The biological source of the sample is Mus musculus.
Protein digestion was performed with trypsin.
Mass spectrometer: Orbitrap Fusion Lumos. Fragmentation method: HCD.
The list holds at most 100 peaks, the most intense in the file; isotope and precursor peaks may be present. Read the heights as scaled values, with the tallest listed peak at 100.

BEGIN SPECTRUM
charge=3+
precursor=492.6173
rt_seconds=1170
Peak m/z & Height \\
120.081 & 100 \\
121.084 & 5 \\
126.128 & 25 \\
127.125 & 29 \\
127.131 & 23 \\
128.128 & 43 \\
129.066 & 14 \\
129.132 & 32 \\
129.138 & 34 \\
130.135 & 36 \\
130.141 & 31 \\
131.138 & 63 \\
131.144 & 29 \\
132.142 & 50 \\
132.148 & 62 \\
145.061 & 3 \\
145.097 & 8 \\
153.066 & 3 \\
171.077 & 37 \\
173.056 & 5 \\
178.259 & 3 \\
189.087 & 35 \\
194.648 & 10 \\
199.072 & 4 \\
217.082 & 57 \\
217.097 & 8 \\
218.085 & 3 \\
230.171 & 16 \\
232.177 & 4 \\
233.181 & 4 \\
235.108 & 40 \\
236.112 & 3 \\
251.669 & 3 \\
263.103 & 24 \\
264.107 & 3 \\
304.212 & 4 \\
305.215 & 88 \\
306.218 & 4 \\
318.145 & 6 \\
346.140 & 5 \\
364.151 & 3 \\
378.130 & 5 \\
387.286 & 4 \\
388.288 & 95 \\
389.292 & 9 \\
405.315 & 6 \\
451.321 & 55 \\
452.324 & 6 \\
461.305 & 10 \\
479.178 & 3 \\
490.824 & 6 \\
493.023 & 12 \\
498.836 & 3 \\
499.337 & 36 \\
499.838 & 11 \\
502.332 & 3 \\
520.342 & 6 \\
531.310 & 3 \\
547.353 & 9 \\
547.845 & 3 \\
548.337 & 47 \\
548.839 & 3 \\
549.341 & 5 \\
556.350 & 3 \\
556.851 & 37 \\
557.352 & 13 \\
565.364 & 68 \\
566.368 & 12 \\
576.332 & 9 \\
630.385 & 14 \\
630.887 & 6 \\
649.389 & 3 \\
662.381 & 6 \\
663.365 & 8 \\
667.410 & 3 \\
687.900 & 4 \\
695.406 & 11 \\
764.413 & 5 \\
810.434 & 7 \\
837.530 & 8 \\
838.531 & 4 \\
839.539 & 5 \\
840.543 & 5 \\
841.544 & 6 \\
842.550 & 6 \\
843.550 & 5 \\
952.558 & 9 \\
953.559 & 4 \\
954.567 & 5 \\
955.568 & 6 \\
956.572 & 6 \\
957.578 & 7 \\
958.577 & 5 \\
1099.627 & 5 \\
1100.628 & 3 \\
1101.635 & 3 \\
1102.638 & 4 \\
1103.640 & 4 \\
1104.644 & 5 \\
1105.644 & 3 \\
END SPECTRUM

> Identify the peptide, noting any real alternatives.
TDFDK[+304.2071]NK[+304.2071]
Certainty: confident, 99%
Runners-up: -

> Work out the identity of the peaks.
120.081 -> Imm-F | 121.084 -> Imm-F isotope | 126.128 -> reporter | 127.125 -> reporter | 127.131 -> reporter | 128.128 -> reporter | 129.132 -> reporter | 129.138 -> reporter | 130.135 -> reporter | 130.141 -> reporter | 131.138 -> reporter | 131.144 -> reporter | 132.142 -> reporter | 132.148 -> reporter | 189.087 -> a2+ | 199.072 -> b2-H2O+ | 217.082 -> b2+ | 218.085 -> b2+ isotope | 235.108 -> DF-CO internal | 236.112 -> DF-CO internal isotope | 263.103 -> DF internal | 264.107 -> DF internal isotope | 305.215 -> cleaved tag | 306.218 -> cleaved tag isotope | 346.140 -> b3-H2O+ | 364.151 -> b3+ | 378.130 -> DFD internal | 451.321 -> y1+ | 452.324 -> y1+ isotope | 479.178 -> b4+ | 490.824 -> y3-NH3++ | 499.337 -> y3++ | 499.838 -> y3++ isotope | 547.353 -> y2-H2O+ | 547.845 -> y4-H2O++ | 548.337 -> y2-NH3+ | 549.341 -> y2-NH3+ isotope | 556.851 -> y4++ | 557.352 -> y4++ isotope | 565.364 -> y2+ | 566.368 -> y2+ isotope | 630.385 -> y5++ | 630.887 -> y5++ isotope | 662.381 -> DK[+304.2071]N internal | 687.900 -> y6++ | 695.406 -> FDK[+304.2071] internal | 810.434 -> DFDK[+304.2071] internal

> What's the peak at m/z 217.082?
The peak at m/z 217.082 belongs to b2+, i.e. the first 2 residues (TD), charge 1+.

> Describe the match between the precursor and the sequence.
Since the calculated m/z is 492.6165, the error works out to +1.6 ppm.

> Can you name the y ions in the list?
y1, y2, y3, y4, y5 and y6.